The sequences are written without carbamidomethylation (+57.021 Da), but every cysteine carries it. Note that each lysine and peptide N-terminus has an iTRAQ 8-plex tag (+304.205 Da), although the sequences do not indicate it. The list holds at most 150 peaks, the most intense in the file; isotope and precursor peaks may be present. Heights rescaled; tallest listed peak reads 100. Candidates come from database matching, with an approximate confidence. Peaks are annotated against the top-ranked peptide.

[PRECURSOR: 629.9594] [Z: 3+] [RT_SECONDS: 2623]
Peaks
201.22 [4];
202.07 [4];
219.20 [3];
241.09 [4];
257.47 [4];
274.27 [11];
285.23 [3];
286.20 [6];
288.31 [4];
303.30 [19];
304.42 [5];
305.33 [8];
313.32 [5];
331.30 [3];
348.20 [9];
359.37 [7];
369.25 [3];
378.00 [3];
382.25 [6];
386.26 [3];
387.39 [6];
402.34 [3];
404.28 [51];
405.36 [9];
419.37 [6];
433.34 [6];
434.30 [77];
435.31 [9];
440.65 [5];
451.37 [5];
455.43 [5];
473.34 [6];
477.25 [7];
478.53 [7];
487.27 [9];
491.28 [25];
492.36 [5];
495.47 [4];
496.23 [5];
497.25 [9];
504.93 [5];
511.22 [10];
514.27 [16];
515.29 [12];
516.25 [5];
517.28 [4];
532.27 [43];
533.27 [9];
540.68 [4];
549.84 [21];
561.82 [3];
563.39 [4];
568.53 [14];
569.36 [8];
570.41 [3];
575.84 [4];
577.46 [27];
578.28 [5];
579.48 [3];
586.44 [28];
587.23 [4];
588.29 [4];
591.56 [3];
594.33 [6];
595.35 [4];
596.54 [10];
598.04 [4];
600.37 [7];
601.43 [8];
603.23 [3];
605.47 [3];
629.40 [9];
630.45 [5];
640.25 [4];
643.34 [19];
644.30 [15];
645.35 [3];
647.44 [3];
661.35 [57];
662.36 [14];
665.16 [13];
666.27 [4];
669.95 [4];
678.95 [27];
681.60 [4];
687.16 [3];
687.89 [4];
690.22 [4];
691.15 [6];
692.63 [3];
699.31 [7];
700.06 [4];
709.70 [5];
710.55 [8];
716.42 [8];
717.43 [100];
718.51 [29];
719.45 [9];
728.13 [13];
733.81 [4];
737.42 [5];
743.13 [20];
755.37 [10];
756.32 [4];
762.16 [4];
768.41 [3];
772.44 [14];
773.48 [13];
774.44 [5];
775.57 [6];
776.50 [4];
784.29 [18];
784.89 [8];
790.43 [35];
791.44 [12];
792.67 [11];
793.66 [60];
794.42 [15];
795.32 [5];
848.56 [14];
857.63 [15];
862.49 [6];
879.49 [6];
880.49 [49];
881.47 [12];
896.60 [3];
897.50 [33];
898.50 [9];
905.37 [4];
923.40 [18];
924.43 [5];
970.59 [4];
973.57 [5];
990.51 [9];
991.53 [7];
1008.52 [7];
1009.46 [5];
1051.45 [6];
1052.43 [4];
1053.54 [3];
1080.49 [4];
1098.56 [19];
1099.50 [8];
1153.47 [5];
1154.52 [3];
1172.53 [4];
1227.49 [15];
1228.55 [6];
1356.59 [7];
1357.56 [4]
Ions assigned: 404.28 (y3 +QPC) | 661.35 (y5 +PC) | 879.49 (y7 +AF) | 1356.59 (y12) | 433.34 (b1 +Q) | 532.27 (b2 +V) | 647.44 (b3 +D) | 1080.49 (b8) | 1227.49 (b9 +F) | 743.13 (b11++ +PC) | 643.34 (y5-H2O) | 790.43 (y6-H2O) | 514.27 (b2-H2O) | 533.27 (b2 iso1) | 662.36 (y5 iso1) | 791.44 (y6-H2O iso1) | 1228.55 (b9 iso1) | 1357.56 (y12 iso1)
Interpretation: QVDFGSAAFPCQPC
Certainty: fairly confident, 90%
Molecular formula: C75[13C]7H122N21[15N]O25S2 | Calculated monoisotopic mass: 1886.8598 Da | Precursor error: -1.8 ppm | Share of listed intensity explained: 21% | Bonds covered: 7 of 13 | Neutral mass: 1886.856 Da

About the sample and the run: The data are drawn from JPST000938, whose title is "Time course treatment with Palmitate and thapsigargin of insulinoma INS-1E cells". The sample is from Rattus rattus. Experimental condition: material: INS-1E insulinoma cells; strain: INS-1E. The digesting enzyme was trypsin. The peptide ions were fragmented by CID; the mass spectrometer was LTQ Orbitrap Velos. Fragments were measured at unit resolution, so match them within 0.5 m/z.